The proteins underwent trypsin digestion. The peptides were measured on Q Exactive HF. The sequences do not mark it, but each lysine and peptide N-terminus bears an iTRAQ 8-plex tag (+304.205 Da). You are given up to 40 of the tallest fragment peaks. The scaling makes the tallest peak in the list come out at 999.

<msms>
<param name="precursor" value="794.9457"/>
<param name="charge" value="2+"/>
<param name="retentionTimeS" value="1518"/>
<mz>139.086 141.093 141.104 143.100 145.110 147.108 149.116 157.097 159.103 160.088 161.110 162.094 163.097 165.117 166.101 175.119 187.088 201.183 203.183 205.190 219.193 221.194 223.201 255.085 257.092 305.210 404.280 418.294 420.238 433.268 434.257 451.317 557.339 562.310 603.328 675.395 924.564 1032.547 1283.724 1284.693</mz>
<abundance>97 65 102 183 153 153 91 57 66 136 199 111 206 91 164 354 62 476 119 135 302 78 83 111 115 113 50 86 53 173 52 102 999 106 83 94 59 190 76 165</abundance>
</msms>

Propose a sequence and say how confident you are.
QELIEDPALTR [confident]

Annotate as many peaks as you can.
175.119 = y1, 557.339 = y5, 433.268 = b1, 562.310 = b2, 675.395 = b3, 1032.547 = b6, 305.210 = cleaved tag

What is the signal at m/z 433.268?
m/z 433.268, ion b1, the first residue (Q), charge 1+.

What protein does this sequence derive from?
NADH dehydrogenase [ubiquinone] 1 beta subcomplex subunit 4 (A0A3Q1FSI7), residues 56 to 66.

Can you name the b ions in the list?
b1, b2, b3 and b6.